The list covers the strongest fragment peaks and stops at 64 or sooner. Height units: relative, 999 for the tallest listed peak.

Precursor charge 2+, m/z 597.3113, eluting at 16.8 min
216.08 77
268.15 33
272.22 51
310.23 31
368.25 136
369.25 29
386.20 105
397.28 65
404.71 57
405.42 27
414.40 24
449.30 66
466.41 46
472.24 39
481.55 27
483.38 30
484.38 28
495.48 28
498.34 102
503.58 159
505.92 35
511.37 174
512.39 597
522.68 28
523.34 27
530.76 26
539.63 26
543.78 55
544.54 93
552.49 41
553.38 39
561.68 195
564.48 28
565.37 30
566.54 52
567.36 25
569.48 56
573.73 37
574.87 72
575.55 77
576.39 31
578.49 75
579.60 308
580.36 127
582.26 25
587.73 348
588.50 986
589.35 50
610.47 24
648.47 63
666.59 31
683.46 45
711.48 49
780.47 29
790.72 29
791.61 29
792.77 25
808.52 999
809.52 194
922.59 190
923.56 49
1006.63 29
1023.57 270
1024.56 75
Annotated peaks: 310.23 [y(2)] | 397.28 [y(3)] | 511.37 [y(4)] | 610.47 [y(5)] | 711.48 [y(6)] | 808.52 [y(7)] | 922.59 [y(8)] | 1023.57 [y(9)] | 512.39 [y(9)++] | 561.68 [y(10)++] | 272.22 [b(3)] | 386.20 [b(4)] | 483.38 [b(5)] | 683.46 [b(7)] | 1006.63 [y(9)-NH3] | 503.58 [y(9)-H2O++] | 368.25 [b(4)-H2O] | 780.47 [b(8)-NH3] | 588.50 [p-H2O++] | 809.52 [y(7) iso1] | 923.56 [y(8) iso1] | 1024.56 [y(9) iso1]
Suggested sequence: AVTNPTVNSYK (99%)
Formula: C52H84N14O18
Calculated mass: 1192.6088 Da
Mass error: -0.6 ppm
Intensity explained: 64%
Bonds covered: 9 of 10
Taxon: Bacillus subtilis
Observed mass: 1192.608 Da
Specificity: one end was not made by the enzyme

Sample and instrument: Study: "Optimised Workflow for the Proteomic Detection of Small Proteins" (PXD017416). The sample was obtained from Bacillus subtilis subsp. subtilis str. 168. Sample details: strain: 168 trp+; material: cells (intracellular proteins); extract: Lys-C digest; method: LTQ Orbitrap Elite, CID. Ion dissociation was performed by CID. Expect fragment mass errors of up to 0.5 m/z.